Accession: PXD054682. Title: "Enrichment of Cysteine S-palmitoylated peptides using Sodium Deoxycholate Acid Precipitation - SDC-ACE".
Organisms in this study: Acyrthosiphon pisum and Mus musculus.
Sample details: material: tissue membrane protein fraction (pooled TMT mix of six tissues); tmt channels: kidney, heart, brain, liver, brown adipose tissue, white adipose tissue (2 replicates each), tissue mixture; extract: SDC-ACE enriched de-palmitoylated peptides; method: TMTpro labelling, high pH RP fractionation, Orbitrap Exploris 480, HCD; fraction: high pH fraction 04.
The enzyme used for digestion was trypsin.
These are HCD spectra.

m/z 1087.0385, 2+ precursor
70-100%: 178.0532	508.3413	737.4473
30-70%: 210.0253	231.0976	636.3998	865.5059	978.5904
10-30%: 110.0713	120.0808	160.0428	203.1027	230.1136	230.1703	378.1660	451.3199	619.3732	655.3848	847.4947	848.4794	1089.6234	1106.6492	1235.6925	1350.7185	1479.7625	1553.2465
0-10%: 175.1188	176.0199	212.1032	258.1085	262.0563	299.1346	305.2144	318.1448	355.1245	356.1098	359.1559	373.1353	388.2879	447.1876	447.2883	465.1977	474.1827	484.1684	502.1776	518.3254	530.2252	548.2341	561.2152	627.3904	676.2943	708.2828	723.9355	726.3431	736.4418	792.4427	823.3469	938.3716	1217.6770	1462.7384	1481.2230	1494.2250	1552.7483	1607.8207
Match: TEFSTQEDEQLQTQGK(tmtpro) (99%)
PTMs: a TMTpro tag on K16
Elemental formula: C85[13C]7H146N22[15N]2O36
Share of listed intensity explained: 71%
Bonds covered: 14 of 15
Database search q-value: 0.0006
Source protein: Phytanoyl-CoA dioxygenase domain-containing protein 1 (Phyhd1, Q9DB26)
Observed mass: 2172.062 Da
Residues the ladder does not order: T1-E2
Interpreted peaks:
- 737.4473: y4
- 508.3413: y2
- 865.5059: y5
- 978.5904: y6
- 636.3998: y3
- 231.0976: b2
- 451.3199: y1
- 848.4794: y5-NH3
- 1106.6492: y7
- 1350.7185: y9
- 120.0808: F immonium
- 619.3732: y3-NH3
- 1235.6925: y8
- 1479.7625: y10
- 203.1027: a2
- 378.1660: b3
- 847.4947: y5-H2O
- 230.1136: internal TQ
- 1089.6234: y7-NH3
- 373.1353: internal QED
- 305.2144: cleaved tag
- 258.1085: internal QE
- 548.2341: b5-H2O
- 447.1876: b4-H2O
- 359.1559: internal TQE
- 212.1032: internal TQ-H2O
- 823.3469: b7
- 474.1827: internal TQED
- 1217.6770: y8-H2O
- 1462.7384: y10-NH3
- 676.2943: b6-H2O
- 502.1776: internal QEDE
- 938.3716: b8
- 1607.8207: y11
- 355.1245: internal QED-H2O
- 465.1977: b4